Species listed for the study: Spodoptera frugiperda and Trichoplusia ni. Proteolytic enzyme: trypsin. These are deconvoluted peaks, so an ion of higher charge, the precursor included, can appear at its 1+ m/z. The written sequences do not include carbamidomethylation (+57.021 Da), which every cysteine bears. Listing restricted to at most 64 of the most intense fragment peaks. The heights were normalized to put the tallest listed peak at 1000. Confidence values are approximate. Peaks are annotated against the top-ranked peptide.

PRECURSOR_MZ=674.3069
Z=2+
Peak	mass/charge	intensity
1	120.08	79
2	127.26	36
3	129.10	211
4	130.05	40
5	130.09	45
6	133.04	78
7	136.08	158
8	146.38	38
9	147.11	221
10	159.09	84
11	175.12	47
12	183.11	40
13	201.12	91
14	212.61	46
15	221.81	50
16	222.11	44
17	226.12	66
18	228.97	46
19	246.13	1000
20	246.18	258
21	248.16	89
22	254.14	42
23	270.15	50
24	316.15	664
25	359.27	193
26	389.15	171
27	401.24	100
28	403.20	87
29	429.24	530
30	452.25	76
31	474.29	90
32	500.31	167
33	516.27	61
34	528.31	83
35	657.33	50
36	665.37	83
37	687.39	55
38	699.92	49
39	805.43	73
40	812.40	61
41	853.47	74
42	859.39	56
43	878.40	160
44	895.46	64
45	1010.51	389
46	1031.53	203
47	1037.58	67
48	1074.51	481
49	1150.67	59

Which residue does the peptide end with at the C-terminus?
Lysine, K.

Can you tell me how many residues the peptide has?
12 residues.

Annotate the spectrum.
120.08 -> immonium F, 129.10 -> y1-H2O, 130.09 -> y1-NH3, 133.04 -> a1, 147.11 -> y1, 246.13 -> a2, 248.16 -> y2, 389.15 -> b3, 452.25 -> y4, 665.37 -> y7, 812.40 -> y8, 1074.51 -> y10

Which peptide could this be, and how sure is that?
* CIDFM[Oxidation]GGVGFTK: 99%

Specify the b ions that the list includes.
b3.

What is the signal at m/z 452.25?
m/z 452.25 is labelled y4, which refers to the last 4 residues (GFTK), charge 1+.

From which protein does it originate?
Short/branched chain specific acyl-CoA dehydrogenase, mitochondrial (LOC113505313, A0A7E5WSI0, Trichoplusia ni), residues 368 to 379.

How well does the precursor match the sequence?
The deviation from the calculated m/z of 674.3072 is -0.5 ppm.